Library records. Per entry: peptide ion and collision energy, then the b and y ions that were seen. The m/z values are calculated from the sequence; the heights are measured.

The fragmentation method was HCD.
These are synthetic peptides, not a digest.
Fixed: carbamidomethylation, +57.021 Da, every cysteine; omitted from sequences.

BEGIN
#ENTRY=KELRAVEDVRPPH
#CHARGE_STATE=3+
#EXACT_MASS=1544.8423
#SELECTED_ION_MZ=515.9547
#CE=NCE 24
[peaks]
156.077 20 (y1)
303.180 100 (y5^2)
349.221 3 (b6^2)
350.182 6 (y3)
360.693 3 (y6^2)
413.743 3 (b7^2)
425.214 2 (y7^2)
471.256 10 (b8^2)
506.283 5 (y4)
520.790 2 (b9^2)
598.841 9 (b10^2)
605.352 9 (y5)
644.860 16 (y11^2)
647.367 1 (b11^2)
709.381 42 (y12^2)
720.379 3 (y6)
849.421 2 (y7)
941.505 30 (b8)
END

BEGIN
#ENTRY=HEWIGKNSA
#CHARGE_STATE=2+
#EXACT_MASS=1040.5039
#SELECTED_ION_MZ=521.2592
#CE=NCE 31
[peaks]
177.087 40 (y2)
267.109 100 (b2)
433.219 19 (b7^2)
453.188 22 (b3)
476.246 36 (y5)
476.735 19 (b8^2)
566.272 24 (b4)
589.330 24 (y6)
623.294 26 (b5)
751.389 21 (b6)
775.410 46 (y7)
END

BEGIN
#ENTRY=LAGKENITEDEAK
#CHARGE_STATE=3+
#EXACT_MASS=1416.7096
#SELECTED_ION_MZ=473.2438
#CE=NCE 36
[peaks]
147.113 42 (y1)
185.128 22 (b2)
218.150 70 (y2)
242.150 1 (b3)
347.193 27 (y3)
370.245 4 (b4)
462.219 42 (y4)
499.287 6 (b5)
588.791 8 (y10^2)
591.262 42 (y5)
613.330 32 (b6)
617.302 15 (y11^2)
652.820 12 (y12^2)
692.310 100 (y6)
726.414 5 (b7)
805.394 23 (y7)
919.437 35 (y8)
1048.479 37 (y9)
1176.574 1 (y10)
END